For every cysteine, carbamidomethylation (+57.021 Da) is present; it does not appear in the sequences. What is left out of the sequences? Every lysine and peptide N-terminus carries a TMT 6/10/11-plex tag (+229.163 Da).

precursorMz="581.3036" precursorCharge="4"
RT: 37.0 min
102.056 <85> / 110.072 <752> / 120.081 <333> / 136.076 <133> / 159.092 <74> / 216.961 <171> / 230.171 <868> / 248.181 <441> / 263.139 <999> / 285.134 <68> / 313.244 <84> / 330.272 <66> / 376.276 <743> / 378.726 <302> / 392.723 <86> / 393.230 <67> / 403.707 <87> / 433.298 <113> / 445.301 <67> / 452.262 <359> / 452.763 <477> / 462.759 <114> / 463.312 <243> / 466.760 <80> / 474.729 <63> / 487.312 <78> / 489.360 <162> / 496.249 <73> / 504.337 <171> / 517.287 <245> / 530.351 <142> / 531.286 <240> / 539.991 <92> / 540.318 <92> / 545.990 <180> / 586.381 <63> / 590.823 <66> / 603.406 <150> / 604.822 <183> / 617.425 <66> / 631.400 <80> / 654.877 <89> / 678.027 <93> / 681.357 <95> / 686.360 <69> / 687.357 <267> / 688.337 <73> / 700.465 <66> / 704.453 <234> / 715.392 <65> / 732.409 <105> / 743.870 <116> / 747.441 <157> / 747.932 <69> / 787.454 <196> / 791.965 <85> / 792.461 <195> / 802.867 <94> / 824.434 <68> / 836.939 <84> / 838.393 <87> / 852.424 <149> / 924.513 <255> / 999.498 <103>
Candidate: DVEDSSVIHYDDAAISK
Estimated confidence: probable
PTMs: only the fixed ones; Elemental formula: C95[13C]8H162N22[15N]2O36; Calculated monoisotopic mass: 2321.1793 Da; Precursor mass error: +2.6 ppm; Bond coverage: 6 of 16; Order not fixed by the main ion series: D1-D4, S5-V7, I8-D12, A14-I15
Fragment ions: 102.056 -> imm(E), 110.072 -> imm(H), 136.076 -> imm(Y), 230.171 -> whole tag, 376.276 -> y1, 445.301 -> y2-H2O, 463.312 -> y2, 681.357 -> y10++, 688.337 -> b4, 700.465 -> y5-H2O, 802.867 -> b12++, 838.393 -> b13++

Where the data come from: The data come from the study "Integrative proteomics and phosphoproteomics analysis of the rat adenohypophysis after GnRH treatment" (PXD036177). Sample: Rattus norvegicus. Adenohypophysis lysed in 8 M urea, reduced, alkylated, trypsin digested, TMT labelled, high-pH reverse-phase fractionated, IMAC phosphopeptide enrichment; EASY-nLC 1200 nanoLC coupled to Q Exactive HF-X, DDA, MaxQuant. Conditions of this sample: material: adenohypophysis; multiplexed conditions: negative control and GnRH (gonadorelin) treated. The peptides result from digestion with trypsin. The experiment used HCD for fragmentation.